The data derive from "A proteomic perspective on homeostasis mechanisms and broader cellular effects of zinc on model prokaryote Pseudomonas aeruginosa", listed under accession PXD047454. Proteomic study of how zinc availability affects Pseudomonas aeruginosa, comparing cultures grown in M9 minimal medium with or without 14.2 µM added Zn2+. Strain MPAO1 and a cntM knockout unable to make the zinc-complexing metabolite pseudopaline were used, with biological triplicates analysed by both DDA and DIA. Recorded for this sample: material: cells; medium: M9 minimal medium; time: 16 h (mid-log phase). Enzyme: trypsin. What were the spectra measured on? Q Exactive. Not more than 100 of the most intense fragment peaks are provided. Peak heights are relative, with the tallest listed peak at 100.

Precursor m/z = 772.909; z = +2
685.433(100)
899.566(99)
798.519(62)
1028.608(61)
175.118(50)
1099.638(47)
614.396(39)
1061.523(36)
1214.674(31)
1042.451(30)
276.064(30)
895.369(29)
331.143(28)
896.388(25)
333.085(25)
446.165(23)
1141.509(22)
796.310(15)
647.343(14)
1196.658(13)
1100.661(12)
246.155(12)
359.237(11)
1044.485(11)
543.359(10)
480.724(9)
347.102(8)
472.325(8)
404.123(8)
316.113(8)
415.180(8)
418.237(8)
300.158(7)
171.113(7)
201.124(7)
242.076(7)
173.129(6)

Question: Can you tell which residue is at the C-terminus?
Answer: R (arginine).

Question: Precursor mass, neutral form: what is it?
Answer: 1543.803 Da, obtained as 2 × (m/z − 1.00728).

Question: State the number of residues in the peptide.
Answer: A total of 15 residues.

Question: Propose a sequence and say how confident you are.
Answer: LGC[Carbamidomethyl]DAETLAAALLAR
Assignment confidence: 99%

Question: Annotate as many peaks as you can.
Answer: b(2) (171.113), y(1) (175.118), y(2) (246.155), int. C[Carbamidomethyl]D (276.064), int. DAE (316.113), b(3) (331.143), int. GC[Carbamidomethyl]D (333.085), int. C[Carbamidomethyl]DA (347.102), y(3) (359.237), int. GC[Carbamidomethyl]DA (404.123), b(4) (446.165), y(4) (472.325), y(5) (543.359), y(6) (614.396), y(7) (685.433), y(8) (798.519), y(9) (899.566), y(10) (1028.608), y(11) (1099.638), y(12)-H2O (1196.658), y(12) (1214.674)
Another precursor seems to contribute: DIEDHDAVFVLGEDLTQTAAR (3+, m/z 772.38): y(4) (418.237), y(6) (647.343), b(7) (796.310), b(9) (1042.451), y(10) (1061.523), b(10) (1141.509)